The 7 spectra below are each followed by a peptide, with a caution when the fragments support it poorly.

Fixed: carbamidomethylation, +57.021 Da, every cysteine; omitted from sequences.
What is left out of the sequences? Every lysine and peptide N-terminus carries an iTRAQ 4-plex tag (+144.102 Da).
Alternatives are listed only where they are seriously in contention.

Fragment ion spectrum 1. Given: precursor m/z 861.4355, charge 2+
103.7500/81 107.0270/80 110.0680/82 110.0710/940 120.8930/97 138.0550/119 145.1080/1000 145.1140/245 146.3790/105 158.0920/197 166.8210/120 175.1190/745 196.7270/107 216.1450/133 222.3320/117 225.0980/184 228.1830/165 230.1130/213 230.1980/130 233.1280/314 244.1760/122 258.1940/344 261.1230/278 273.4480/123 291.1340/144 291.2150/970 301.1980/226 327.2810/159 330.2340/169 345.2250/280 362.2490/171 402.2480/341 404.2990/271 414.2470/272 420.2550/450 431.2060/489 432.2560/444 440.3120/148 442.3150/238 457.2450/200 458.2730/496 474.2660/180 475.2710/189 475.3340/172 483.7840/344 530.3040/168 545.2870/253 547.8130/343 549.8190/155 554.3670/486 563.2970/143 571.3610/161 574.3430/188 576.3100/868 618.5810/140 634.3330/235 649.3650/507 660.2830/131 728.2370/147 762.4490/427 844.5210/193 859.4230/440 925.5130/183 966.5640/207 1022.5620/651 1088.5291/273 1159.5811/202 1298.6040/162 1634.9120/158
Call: ISSMATQPAN[Deamidated]TQATR
Conf.: confident, 98%
Chemical formula: C67[13C]3H120N21[15N]O26S | Bond coverage: 8 of 14 | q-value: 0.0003 | Protein match: Sperm equatorial segment protein 1 (Spesp1, Q9D5A0) | Location: 197-211 | Order taken from the database: T6-Q7, P8-N10, T11-T14
Interpreted peaks:
mz,ion
145.1080,intact tag
158.0920,y1-NH3
175.1190,y1
230.1980,a1
258.1940,b1
345.2250,b2
414.2470,b3-H2O
432.2560,b3
457.2450,y4-H2O
545.2870,b4-H2O
563.2970,b4
576.3100,y5
634.3330,b5
859.4230,y8
1088.5291,y10
1159.5811,y11

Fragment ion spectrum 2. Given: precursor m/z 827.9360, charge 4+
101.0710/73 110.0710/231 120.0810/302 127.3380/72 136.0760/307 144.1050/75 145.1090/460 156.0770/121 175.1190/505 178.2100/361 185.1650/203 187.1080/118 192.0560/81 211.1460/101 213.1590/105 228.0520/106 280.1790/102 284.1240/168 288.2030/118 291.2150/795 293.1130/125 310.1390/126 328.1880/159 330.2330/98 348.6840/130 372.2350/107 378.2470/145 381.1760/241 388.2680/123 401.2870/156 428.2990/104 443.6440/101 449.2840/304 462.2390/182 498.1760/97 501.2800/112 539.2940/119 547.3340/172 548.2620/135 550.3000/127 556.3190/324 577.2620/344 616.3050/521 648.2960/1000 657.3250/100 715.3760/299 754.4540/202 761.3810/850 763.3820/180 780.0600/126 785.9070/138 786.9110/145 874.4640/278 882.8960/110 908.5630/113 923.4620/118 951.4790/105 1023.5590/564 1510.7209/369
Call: SSEEALIVPPDAVAVDCKDPGDVVPVGQR as its M+1 isotope
Conf.: fairly confident, 90%
Chemical formula: C137[13C]6H235N37[15N]2O48S | Bond coverage: 9 of 28 | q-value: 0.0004 | Protein match: Integral membrane protein 2B (Itm2b, O89051) | Location: 22-50 | Order taken from the database: S1-E4, V8-D16, C17-D19, P20-D22, P25-Q28
Interpreted peaks:
mz,ion
101.0710,immonium Q
145.1090,intact tag
175.1190,y1
284.1240,internal PDA
310.1390,internal PPD
381.1760,internal PPDA
539.2940,y5-NH3
548.2620,internal DCK
556.3190,y5
577.2620,b4
648.2960,b5
754.4540,y7
761.3810,b6
785.9070,y13²⁺
874.4640,b7
1023.5590,y10

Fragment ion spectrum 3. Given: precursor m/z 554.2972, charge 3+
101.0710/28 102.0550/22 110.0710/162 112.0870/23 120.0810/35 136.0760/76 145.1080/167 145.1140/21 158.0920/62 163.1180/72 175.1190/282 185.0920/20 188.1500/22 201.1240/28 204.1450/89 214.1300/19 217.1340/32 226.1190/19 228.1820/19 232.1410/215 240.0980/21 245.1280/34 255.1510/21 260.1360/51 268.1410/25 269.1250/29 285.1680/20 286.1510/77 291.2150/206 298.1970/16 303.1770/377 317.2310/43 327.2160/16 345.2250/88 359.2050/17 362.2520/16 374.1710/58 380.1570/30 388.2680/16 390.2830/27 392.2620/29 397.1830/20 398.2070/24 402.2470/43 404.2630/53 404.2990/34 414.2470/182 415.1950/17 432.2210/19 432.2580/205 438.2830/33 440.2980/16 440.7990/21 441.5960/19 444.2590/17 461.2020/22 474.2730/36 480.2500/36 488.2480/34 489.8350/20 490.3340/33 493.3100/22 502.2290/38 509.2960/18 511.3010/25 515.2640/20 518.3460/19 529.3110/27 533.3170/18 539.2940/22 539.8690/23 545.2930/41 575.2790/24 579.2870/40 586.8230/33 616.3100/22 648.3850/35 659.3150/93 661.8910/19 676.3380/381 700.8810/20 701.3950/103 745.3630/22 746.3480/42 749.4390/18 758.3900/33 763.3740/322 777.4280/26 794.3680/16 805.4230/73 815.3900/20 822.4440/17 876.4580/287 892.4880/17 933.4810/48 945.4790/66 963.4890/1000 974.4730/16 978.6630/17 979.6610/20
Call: not identified

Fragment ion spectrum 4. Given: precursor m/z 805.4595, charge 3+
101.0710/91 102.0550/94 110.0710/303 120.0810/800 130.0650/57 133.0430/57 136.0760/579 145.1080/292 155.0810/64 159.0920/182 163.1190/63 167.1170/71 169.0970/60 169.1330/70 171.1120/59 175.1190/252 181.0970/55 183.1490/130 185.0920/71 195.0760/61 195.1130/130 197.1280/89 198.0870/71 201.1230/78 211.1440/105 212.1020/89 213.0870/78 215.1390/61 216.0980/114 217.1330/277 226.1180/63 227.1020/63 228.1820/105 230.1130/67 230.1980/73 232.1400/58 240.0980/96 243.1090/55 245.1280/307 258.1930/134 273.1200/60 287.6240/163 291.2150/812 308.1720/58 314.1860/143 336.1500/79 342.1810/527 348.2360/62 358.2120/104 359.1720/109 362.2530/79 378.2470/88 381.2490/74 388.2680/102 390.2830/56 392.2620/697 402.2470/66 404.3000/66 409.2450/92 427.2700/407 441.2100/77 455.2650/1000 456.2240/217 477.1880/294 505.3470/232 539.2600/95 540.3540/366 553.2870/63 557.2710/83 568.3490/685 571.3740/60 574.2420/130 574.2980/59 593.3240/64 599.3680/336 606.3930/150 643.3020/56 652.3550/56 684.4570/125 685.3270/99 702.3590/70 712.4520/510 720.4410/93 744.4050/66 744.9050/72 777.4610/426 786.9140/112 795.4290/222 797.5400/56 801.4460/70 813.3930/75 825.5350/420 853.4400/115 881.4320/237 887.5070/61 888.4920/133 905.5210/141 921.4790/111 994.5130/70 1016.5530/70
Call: LPPFLLPPFNTQQGNTITK
Conf.: confident, 99%
Chemical formula: C108[13C]6H180N26[15N]2O29 | Bond coverage: 11 of 18 | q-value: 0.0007 | Protein match: 4930432K09Rik protein (Prr27, Q3SYJ2) | Location: 57-75 | Order taken from the database: P2-F4, P7-Q12
Interpreted peaks:
mz,ion
101.0710,immonium Q
120.0810,immonium F
145.1080,intact tag
230.1980,a1
258.1930,b1
273.1200,internal GNT
291.2150,y1
342.1810,internal PPF
358.2120,internal PFL
359.1720,internal PFN
392.2620,y2
455.2650,internal PPFL
456.2240,internal PPFN
505.3470,y3
557.2710,internal PPFNT
568.3490,internal PPFLL
571.3740,a4
599.3680,b4
606.3930,y4
684.4570,a5
685.3270,internal PPFNTQ
712.4520,b5
720.4410,y5
777.4610,y6
786.9140,y13-NH3²⁺
795.4290,y13²⁺
797.5400,a6
825.5350,b6
887.5070,y7-H2O
888.4920,y7-NH3
905.5210,y7
1016.5530,y8-NH3

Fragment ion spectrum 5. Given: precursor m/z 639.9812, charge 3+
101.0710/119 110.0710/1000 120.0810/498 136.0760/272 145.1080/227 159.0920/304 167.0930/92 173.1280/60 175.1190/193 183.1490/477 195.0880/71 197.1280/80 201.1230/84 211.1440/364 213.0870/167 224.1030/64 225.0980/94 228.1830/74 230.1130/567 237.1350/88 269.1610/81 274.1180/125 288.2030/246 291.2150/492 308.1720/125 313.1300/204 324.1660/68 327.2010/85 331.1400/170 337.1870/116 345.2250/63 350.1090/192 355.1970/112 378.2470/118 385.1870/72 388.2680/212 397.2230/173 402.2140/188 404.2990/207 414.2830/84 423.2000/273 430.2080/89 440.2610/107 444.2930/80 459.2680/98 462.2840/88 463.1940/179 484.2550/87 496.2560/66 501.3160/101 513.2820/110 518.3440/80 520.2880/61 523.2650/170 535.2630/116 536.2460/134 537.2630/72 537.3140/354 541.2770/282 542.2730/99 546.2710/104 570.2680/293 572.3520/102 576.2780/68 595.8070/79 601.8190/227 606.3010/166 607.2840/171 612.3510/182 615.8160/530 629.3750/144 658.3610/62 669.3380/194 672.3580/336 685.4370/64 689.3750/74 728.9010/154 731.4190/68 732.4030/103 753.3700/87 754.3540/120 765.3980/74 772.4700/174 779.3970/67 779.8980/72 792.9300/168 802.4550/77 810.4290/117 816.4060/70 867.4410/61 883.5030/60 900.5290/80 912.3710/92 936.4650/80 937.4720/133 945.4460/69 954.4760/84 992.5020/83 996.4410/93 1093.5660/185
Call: YDFVFEYPRPVMPN
Conf.: confident, 99%
Chemical formula: C89[13C]3H128N19[15N]O23S | Bond coverage: 9 of 13 | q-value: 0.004 | Order taken from the database: P8-V11, P13-N14
Interpreted peaks:
mz,ion
120.0810,immonium F
136.0760,immonium Y
145.1080,intact tag
213.0870,y2-NH3
230.1130,y2
308.1720,b1
423.2000,b2
542.2730,a3
570.2680,b3
669.3380,b4
779.3970,b11²⁺
779.8980,b11²⁺ 13C
810.4290,y7
816.4060,b5
945.4460,b6

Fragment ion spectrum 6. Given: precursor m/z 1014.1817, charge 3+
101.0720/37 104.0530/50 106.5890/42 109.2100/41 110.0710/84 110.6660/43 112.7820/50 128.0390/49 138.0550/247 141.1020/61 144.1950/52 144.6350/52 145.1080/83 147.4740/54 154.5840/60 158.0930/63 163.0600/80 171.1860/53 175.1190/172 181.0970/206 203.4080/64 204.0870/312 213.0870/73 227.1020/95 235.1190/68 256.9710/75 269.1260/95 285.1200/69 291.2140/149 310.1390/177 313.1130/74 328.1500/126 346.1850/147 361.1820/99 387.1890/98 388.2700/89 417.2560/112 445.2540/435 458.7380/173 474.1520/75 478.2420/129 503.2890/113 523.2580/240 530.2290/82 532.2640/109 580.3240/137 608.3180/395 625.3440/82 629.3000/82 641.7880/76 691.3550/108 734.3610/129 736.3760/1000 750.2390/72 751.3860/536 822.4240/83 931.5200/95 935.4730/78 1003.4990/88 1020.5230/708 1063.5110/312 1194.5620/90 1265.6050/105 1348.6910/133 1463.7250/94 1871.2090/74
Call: SNVYQPTEMAVVLN[Deamidated]GGTIPTAPPSHTGR as its M+1 isotope
Conf.: fairly confident, 90%
Chemical formula: C129[13C]3H211N36[15N]O43S | Bond coverage: 13 of 27 | Protein match: G-protein coupled receptor family C group 5 member B (Gprc5b, Q923Z0) | Location: 380-407 | Order taken from the database: S1-N2, P6-E8, L13-N14, G15-I18, P19-T20, P22-G27
Interpreted peaks:
mz,ion
101.0720,immonium Q
104.0530,immonium M
110.0710,immonium H
145.1080,intact tag
158.0930,y1-NH3
175.1190,y1
310.1390,internal PTE-H2O
328.1500,internal PTE
346.1850,b2
417.2560,a3
445.2540,b3
530.2290,internal PTEMA
580.3240,a4
608.3180,b4
629.3000,internal PTEMAV
734.3610,y7-NH3
736.3760,b5
751.3860,y7
822.4240,y8
1003.4990,y10-NH3
1020.5230,y10
1063.5110,b8
1194.5620,b9
1265.6050,b10
1348.6910,y14
1463.7250,b12

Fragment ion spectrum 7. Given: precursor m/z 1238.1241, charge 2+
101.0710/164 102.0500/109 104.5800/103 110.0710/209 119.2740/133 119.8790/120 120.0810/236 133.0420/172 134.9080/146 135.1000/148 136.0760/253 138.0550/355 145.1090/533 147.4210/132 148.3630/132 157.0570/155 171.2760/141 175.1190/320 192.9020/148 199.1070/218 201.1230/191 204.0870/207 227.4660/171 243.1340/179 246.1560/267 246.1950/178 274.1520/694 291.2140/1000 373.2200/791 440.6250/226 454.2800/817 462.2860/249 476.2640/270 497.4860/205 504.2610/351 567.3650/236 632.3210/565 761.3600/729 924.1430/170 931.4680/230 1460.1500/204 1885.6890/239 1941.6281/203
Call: EVMQEVAQLSQFDEELYK as its M+1 isotope
Conf.: confident, 98%
Chemical formula: C104[13C]6H172N24[15N]2O36S | Bond coverage: 9 of 17 | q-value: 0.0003 | Protein match: Serine--tRNA ligase, cytoplasmic (Sars1, P26638) | Location: 232-249 | Order taken from the database: V6-A7, Q8-E15
Interpreted peaks:
mz,ion
101.0710,immonium Q
120.0810,immonium F
136.0760,immonium Y
145.1090,intact tag
201.1230,internal LS
243.1340,internal EL
246.1560,a1
274.1520,b1
291.2140,y1
373.2200,b2
454.2800,y2
476.2640,a3
504.2610,b3
567.3650,y3
632.3210,b4
761.3600,b5
931.4680,b7

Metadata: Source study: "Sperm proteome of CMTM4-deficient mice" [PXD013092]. Organism: Mus musculus. The sample: material: sperm; itraq mix: Cmtm4 knockout and wild type. For digestion, trypsin was used. Measurements were performed with Q Exactive as the instrument.